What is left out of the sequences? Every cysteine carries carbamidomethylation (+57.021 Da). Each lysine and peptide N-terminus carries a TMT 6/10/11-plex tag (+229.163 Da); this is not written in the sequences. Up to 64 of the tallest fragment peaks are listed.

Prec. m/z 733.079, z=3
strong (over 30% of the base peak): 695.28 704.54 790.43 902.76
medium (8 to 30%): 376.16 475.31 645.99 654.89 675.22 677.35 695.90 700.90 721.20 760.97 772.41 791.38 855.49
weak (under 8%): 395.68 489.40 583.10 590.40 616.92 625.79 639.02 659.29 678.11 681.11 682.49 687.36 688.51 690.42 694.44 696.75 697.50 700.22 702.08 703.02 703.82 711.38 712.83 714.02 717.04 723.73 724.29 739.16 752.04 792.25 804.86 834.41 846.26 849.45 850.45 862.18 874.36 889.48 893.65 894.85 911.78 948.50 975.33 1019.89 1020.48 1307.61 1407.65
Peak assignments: y1 376.16 | y2 475.31 | y4 677.35 | y5 790.43 | y5 2+ 395.68 | y6 889.48 | y11 2+ 682.49 | b6 834.41 | b7 948.50 | b11 2+ 654.89 | b12 1407.65 | b12 2+ 704.54 | b13 2+ 760.97 | b11-H2O 2+ 645.99 | b12-H2O 2+ 695.28 | b16-H2O 2+ 902.76 | y5-H2O or y13-H2O 2+ 772.41 | y5 iso1 791.38
Putative IDs:
* VYSGVVNSGDTVLN(deam)SVK (prob. 85%)
PTMs: deamidation on N14
Molecular formula: C91[13C]8H163N21[15N]2O32
Calculated monoisotopic mass: 2196.2044 Da
Explained intensity: 63%
Bonds covered: 7 of 16
Protein match: Elongation factor G (fusA, P0A6N0)
Observed mass: 2196.215 Da

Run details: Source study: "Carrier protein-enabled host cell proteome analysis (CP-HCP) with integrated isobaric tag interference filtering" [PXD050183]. Sample: Escherichia coli. Enzyme: trypsin. Instrument: Orbitrap Fusion (fragmentation by CID). MS2 resolution: low (0.5 m/z tolerance).